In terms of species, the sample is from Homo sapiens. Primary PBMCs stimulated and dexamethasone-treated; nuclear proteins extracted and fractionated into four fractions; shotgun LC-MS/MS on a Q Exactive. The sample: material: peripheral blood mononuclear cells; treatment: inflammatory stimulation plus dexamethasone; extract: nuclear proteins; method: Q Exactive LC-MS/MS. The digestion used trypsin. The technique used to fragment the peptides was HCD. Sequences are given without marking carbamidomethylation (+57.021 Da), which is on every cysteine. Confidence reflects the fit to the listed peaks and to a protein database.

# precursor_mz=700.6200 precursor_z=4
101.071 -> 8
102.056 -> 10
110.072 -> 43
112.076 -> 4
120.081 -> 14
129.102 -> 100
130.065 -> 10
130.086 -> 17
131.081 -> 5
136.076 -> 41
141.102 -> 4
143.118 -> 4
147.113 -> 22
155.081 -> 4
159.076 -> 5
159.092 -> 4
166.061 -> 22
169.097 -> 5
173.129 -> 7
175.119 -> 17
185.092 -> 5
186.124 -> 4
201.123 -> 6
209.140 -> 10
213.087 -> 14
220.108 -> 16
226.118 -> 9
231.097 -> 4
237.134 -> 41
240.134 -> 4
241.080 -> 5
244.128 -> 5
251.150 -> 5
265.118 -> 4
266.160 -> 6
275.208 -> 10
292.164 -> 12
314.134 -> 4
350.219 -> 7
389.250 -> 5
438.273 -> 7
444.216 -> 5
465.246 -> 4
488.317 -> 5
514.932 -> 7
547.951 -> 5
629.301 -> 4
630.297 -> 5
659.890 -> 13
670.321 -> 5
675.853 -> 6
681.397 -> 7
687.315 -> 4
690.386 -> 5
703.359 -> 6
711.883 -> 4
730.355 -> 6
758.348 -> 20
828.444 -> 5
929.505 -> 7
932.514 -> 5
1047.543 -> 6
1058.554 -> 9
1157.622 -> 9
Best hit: VHLDKAQQNNVEHKVETFSGVYKK selected as M+1 - medium or VHLDKAQQN[Deamidated]NVEHKVETFSGVYKK - very low
Measured neutral mass: 2798.451 Da (M+1 peak)
Annotated peaks (first sequence): 101.071 imm Q; 102.056 imm E; 110.072 imm H; 120.081 imm F; 129.102 y1-18; 130.086 y1-17; 136.076 imm Y; 147.113 y1; 209.140 a2; 226.118 int(SGV-18); 237.134 b2; 244.128 int(SGV); 275.208 y2; 350.219 b3; 438.273 y3; 465.246 b4; 547.951 b14(3+); 681.397 y6; 711.883 y12(2+); 929.505 y8; 1058.554 y9; 1157.622 y10